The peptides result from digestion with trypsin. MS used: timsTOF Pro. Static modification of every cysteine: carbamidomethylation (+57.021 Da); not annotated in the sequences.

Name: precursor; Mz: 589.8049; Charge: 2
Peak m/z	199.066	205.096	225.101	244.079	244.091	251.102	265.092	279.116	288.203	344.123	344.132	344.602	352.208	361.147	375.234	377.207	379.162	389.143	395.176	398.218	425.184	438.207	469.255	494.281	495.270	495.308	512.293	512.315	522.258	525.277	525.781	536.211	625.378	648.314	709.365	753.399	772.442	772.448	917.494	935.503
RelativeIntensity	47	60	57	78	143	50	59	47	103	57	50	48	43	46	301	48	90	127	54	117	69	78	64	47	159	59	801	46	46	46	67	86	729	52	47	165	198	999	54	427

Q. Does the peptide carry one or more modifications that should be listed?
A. No, none.

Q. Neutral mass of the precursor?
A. It comes to 1177.595 Da, via (m/z − 1.00728) × 2.

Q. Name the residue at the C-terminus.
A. Arginine, i.e. R.

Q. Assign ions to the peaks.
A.
- 288.203: y2 +LR
- 375.234: y3 +S
- 512.293: y4 +H
- 625.378: y5 +I
- 772.448: y6 +F
- 935.503: y7 +Y
- 525.277: y8 2+ +N
- 244.091: b2 +EN
- 494.281: y4-H2O
- 495.270: y4-NH3
- 917.494: y7-H2O
- 389.143: b3-H2O
- 536.211: b4-H2O
- 379.162: a3
- 398.218: int(FIH)
- 425.184: int(NYF)

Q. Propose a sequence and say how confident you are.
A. ENYFIHSLR
Reliability: almost certain

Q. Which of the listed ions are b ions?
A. b2.

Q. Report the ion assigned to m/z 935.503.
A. m/z 935.503 is identified as y7, representing the last 7 residues (YFIHSLR), charge 1+.

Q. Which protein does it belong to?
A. Counting factor associated protein D (LOC113062087, A0A6P6LSG2, Carassius auratus), residues 258 to 266; the same sequence is also encoded elsewhere (other genes: 6).

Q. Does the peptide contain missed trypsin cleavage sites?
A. It has none.